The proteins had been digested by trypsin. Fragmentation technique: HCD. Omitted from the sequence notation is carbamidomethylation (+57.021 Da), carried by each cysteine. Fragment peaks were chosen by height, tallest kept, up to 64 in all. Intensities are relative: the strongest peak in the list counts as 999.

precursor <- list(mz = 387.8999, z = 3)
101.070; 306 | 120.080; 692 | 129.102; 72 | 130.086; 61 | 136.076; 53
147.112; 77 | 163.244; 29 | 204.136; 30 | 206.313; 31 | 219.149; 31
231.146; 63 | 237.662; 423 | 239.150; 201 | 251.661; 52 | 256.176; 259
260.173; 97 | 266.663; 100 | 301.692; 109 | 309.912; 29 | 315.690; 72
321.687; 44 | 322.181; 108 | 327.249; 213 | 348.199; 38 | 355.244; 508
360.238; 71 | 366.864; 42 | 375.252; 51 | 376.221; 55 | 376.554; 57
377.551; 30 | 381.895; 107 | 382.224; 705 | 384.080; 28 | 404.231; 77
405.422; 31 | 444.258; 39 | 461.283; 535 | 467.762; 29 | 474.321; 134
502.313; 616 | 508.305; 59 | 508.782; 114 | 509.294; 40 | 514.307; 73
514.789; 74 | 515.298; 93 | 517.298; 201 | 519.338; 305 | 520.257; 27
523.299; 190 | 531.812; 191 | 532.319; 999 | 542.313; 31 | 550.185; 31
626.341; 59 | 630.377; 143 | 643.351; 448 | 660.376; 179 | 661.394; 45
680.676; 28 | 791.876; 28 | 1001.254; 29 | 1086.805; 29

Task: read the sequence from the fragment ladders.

Precursor m/z 387.8999, charge 3+, neutral mass 1160.678 Da.

Beginning at water plus a proton (19.018), read the y ions from the C-terminus:
y1 147.112: +128.094 = K
y2 204.136: +57.024 = G
y3 360.238: +156.102 = R
y4 461.283: +101.045 = T
y5 532.319: +71.036 = A
y6 660.376: +128.057 = Q
Beyond the last y ion, up to the whole peptide (MH+): 501.31 = a gap, left open

Series: b; read from: N-terminus; start: a proton (1.007):
b2 256.176: +255.169 = perhaps R + V (order unknown)
b3 355.244: +99.068 = V
b4 502.313: +147.069 = F
b5 630.377: +128.064 = Q

Putting the steps together: [255.169 Da]VFQATRGK. This is not a full sequence.

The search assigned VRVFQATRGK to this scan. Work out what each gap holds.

- VR: calculated 255.170, observed 255.169
Its calculated mass is 1160.678 Da, and the precursor gives 1160.678.

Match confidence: secure
Marked peaks: y1 at 147.112, y2 at 204.136, y3 at 360.238, y4 at 461.283, y4(2+) at 231.146, y5 at 532.319, y5(2+) at 266.663, y6 at 660.376, y7(2+) at 404.231, y9(2+) at 531.812, b2 at 256.176, b3 at 355.244, b4 at 502.313, b4(2+) at 251.661, b5 at 630.377, b5(2+) at 315.690, y1-H2O at 129.102, y1-NH3 at 130.086, y4-NH3 at 444.258, y5-H2O at 514.307, y5-NH3 at 515.298, y6-NH3 at 643.351, y6-H2O(2+) at 321.687, y6-NH3(2+) at 322.181, y9-NH3(2+) at 523.299, b2-NH3 at 239.150, b2-NH3(2+) at 120.080, a3 at 327.249, a4 at 474.321, precursor-H2O(3+) at 381.895, precursor-NH3(3+) at 382.224, immonium Q at 101.070